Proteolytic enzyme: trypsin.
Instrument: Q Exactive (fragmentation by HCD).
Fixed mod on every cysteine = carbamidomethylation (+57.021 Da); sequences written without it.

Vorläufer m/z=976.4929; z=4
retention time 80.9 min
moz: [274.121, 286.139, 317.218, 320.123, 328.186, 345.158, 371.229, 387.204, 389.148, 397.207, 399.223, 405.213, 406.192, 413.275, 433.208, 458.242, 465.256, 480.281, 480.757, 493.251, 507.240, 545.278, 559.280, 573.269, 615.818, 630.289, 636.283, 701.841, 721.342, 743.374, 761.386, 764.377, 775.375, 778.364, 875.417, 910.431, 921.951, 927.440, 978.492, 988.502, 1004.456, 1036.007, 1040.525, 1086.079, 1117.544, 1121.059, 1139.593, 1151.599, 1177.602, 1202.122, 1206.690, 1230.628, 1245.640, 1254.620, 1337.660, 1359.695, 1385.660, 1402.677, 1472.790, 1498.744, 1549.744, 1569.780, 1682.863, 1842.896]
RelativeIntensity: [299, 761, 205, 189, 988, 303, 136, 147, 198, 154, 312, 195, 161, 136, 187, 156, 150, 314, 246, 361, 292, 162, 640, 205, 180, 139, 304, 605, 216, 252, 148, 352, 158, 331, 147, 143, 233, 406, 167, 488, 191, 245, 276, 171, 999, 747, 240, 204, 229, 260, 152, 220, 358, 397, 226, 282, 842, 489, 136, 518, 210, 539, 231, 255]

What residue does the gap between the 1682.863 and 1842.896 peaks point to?
A difference of 160.033 is observed; it matches cysteine (C) with carbamidomethylation, residue mass 160.031.

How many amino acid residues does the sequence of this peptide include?
The peptide has 36 residues.

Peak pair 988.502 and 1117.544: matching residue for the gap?
The two peaks differ by 129.042; this matches glutamate (E), residue mass 129.043.

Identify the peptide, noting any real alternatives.
LGANHPMGPLELGDFIGLDICLAIMDVLYKETGDSK
How sure: 0.99

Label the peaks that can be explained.
int IC	274.121
int LGD	286.139
int GDF	320.123
int DVL	328.186
int CLA	345.158
int ICL	387.204
int DIC	389.148
int GPLE	397.207
int IGLD	399.223
y4	406.192
int LGDF	433.208
int ICLA	458.242
a5	465.256
b5	493.251
y5	507.240
b11(2+)	559.280
b12(2+)	615.818
y6	636.283
b14(2+)	701.841
b7	721.342
y7	764.377
b15(2+)	775.375
b8	778.364
b9	875.417
y16(2+)	921.951
y8	927.440
y17(2+)	978.492
b10	988.502
y18(2+)	1036.007
y9	1040.525
b11	1117.544
y20(2+)	1121.059
y10	1139.593
y21(2+)	1177.602
b12	1230.628
y11	1254.620
y12	1385.660
b14	1402.677
y13	1498.744
b15	1549.744
y14	1569.780
y15	1682.863
y16	1842.896

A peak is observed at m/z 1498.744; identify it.
The ion at m/z 1498.744 is y13, corresponding to the last 13 residues (IMDVLYKETGDSK), charge 1+.